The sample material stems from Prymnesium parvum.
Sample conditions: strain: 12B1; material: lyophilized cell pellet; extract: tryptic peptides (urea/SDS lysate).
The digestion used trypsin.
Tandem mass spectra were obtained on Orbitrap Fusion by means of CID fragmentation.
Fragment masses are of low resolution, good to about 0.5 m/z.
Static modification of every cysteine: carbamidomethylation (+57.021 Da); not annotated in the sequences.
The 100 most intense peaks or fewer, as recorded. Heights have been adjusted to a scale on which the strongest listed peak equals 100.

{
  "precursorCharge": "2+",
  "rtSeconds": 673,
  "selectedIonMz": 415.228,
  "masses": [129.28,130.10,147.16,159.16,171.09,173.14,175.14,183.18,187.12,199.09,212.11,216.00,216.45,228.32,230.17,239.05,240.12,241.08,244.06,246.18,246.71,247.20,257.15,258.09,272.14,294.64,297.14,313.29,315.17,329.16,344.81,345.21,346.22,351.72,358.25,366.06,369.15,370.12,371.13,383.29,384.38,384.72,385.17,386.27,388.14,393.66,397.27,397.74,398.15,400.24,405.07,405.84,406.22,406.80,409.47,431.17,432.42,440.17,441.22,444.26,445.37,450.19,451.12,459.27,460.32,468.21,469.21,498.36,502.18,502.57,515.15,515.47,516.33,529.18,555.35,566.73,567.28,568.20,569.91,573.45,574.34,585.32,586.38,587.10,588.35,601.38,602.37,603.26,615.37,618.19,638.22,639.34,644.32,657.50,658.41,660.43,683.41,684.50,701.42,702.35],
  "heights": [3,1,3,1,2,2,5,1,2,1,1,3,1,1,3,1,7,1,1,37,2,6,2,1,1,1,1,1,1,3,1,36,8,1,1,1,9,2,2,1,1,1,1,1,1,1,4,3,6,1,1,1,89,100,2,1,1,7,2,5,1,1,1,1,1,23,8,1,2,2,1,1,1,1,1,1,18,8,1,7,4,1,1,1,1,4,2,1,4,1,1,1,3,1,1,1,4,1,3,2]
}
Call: QQEVVAR - 99%
Mods: none; Cleavages seen: 6 of 6; Source protein: 60S ribosomal protein L13a (AB1Y20_004092, A0AB34J6X0)
Peak assignments: {"175.14": "y1", "246.18": "y2", "345.21": "y3", "444.26": "y4", "573.45": "y5", "701.42": "y6", "257.15": "b2", "683.41": "y6-H2O", "240.12": "b2-NH3", "369.15": "b3-NH3", "468.21": "b4-NH3", "567.28": "b5-NH3", "406.22": "precursor-H2O++", "370.12": "b3-NH3 13C", "445.37": "y4 13C", "469.21": "b4-NH3 13C", "568.20": "b5-NH3 13C", "684.50": "y6-H2O 13C", "702.35": "y6 13C"}